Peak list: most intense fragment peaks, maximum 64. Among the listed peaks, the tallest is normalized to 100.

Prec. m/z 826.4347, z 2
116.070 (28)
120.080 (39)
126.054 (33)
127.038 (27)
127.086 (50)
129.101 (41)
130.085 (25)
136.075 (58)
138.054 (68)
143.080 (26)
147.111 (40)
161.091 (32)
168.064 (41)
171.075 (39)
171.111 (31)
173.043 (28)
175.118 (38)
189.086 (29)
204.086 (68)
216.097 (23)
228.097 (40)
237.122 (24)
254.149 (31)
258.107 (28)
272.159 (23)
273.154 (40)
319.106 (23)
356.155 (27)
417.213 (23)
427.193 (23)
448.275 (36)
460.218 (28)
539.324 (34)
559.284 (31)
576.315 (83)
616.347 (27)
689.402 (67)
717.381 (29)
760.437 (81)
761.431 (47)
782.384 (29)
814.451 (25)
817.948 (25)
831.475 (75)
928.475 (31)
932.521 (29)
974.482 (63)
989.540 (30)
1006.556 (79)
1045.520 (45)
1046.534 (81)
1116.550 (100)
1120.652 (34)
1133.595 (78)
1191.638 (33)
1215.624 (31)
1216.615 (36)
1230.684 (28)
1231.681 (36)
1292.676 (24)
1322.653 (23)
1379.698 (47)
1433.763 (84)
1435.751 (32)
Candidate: TK(+43.01)STGGAPTFNVTVTK
P(correct): 40%
Matched peaks:
116.070 (28) ?
120.080 (39) imm(F)
126.054 (33) ?
127.038 (27) ?
127.086 (50) ?
129.101 (41) y1-H2O
130.085 (25) y1-NH3
136.075 (58) ?
138.054 (68) ?
143.080 (26) ?
147.111 (40) y1
161.091 (32) ?
168.064 (41) ?
171.075 (39) ?
171.111 (31) ?
173.043 (28) ?
175.118 (38) ?
189.086 (29) ?
204.086 (68) ?
216.097 (23) ?
228.097 (40) ?
237.122 (24) ?
254.149 (31) ?
258.107 (28) ?
272.159 (23) ?
273.154 (40) b2
319.106 (23) ?
356.155 (27) ?
417.213 (23) ?
427.193 (23) ?
448.275 (36) y4
460.218 (28) ?
539.324 (34) ?
559.284 (31) y11-NH3++
576.315 (83) ?
616.347 (27) ?
689.402 (67) ?
717.381 (29) ?
760.437 (81) ?
761.431 (47) ?
782.384 (29) ?
814.451 (25) ?
817.948 (25) ?
831.475 (75) ?
928.475 (31) ?
932.521 (29) ?
974.482 (63) ?
989.540 (30) y9-NH3
1006.556 (79) y9
1045.520 (45) ?
1046.534 (81) ?
1116.550 (100) ?
1120.652 (34) ?
1133.595 (78) ?
1191.638 (33) y12
1215.624 (31) ?
1216.615 (36) ?
1230.684 (28) ?
1231.681 (36) ?
1292.676 (24) y13
1322.653 (23) ?
1379.698 (47) y14
1433.763 (84) ?
1435.751 (32) ?

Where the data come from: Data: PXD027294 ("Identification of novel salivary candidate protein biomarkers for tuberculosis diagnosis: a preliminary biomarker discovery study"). The sample comes from Homo sapiens. Experimental condition: material: saliva. Digest: trypsin. Instrument used: Q Exactive. Fragmentation used: HCD.